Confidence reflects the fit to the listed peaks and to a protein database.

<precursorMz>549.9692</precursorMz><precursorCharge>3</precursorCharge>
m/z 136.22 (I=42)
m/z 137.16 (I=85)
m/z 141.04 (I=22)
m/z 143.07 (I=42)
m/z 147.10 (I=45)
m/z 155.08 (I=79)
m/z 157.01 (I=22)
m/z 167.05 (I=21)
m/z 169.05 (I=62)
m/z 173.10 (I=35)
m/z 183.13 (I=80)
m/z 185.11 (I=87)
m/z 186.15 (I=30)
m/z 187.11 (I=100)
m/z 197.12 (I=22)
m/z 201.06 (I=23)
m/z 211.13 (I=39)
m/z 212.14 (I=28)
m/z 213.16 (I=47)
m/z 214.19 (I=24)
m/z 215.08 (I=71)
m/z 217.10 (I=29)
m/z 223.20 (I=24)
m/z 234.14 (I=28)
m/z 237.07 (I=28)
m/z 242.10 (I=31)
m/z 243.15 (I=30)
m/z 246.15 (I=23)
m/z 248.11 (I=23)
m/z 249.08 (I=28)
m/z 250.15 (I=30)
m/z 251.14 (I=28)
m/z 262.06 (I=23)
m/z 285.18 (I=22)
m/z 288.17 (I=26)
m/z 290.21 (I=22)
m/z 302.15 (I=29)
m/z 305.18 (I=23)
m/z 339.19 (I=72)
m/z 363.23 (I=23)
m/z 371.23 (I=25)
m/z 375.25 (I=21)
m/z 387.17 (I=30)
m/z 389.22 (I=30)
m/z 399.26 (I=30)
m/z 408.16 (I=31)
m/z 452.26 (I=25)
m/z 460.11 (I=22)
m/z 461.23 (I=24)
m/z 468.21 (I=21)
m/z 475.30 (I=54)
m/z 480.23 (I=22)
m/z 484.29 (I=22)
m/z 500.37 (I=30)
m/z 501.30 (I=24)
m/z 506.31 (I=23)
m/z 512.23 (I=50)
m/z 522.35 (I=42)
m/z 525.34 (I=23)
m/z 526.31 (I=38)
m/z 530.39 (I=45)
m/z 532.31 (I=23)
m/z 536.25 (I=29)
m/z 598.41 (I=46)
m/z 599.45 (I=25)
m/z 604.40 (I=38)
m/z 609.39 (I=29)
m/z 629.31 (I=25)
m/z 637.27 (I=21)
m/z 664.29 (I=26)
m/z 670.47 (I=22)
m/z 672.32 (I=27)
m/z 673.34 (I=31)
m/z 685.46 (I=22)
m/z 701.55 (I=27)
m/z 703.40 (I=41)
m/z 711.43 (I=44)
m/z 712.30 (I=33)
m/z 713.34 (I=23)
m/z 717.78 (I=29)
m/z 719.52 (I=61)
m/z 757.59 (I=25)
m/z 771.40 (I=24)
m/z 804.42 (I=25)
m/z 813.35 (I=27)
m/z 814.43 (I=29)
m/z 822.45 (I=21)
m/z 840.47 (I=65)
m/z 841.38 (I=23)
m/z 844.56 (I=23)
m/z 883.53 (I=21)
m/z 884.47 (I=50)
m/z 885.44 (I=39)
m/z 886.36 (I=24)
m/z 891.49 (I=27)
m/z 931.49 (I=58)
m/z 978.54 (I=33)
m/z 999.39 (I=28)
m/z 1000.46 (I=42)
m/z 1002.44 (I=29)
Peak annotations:
mz,ion
155.08,y1
242.10,y2
339.19,y3
475.30,y4
604.40,y5
703.40,y6
804.42,y7
891.49,y8
978.54,y9
525.34,y10++
719.52,y14++
211.13,b2
512.23,b5
290.21,b3-H2O
183.13,a2
484.29,a5
Match: LPPGFSASSTVEK(+8.01)PSK(+8.01) (confidence 99%)
PTMs: a heavy SILAC label on K13 and a heavy SILAC label on K16; Molecular formula: C61[13C]12H118N14[15N]4O24; Monoisotopic mass: 1646.8850 Da; Precursor error: +0.4 ppm; Intensity explained: 20%; Observed mass: 1646.886 Da

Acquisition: organism=Homo sapiens. Mass spectrometer used: Orbitrap Fusion. Expect fragment mass errors of up to 0.5 m/z.